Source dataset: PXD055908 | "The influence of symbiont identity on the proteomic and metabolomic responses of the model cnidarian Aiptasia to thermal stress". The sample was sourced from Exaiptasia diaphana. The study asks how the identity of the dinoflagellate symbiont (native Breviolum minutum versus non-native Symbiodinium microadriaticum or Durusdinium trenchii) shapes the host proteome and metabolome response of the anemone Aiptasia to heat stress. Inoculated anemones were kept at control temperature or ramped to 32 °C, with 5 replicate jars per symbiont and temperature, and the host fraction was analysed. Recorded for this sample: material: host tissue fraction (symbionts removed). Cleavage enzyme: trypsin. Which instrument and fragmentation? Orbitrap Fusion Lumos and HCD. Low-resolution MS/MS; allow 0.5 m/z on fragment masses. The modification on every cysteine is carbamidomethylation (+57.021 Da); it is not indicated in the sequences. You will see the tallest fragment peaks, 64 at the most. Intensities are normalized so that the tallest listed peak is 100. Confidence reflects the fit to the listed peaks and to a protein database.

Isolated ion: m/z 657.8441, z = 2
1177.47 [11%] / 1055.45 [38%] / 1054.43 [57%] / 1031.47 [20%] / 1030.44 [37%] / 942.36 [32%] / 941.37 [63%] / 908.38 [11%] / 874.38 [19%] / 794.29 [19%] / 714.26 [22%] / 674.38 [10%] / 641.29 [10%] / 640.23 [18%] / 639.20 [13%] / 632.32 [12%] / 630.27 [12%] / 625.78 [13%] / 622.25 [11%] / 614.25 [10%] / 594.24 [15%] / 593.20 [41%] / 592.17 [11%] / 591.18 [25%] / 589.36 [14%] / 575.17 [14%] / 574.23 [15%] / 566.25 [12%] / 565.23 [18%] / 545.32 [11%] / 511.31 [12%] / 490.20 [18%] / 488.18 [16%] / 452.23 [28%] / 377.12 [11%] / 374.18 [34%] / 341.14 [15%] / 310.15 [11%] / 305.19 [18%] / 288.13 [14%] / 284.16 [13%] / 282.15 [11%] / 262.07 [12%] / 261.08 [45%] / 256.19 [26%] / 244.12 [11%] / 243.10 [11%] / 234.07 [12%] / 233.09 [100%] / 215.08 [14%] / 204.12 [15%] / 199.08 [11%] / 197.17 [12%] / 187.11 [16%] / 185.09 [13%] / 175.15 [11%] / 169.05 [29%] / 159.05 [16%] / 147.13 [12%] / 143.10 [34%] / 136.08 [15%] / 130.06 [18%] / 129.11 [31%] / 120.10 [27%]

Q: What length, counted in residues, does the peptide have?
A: Residues: 11.

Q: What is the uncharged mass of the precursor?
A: By the relation M = (m/z − 1.00728) × 2, M is 1313.674 Da.

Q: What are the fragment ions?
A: 147.13 y1+, 204.12 y2+, 305.19 y3+, 452.23 y4+, 565.23 y5+, 794.29 y7+, 941.37 y8+, 1054.43 y9+, 261.08 b2+, 374.18 b3+, 129.11 y1-H2O+, 288.13 y3-NH3+, 243.10 b2-H2O+, 233.09 a2+, 120.10 imm. F, 942.36 y8+ 13C, 1055.45 y9+ 13C

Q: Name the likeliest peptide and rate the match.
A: M(ox)IIFNDIFTGK, probability 99%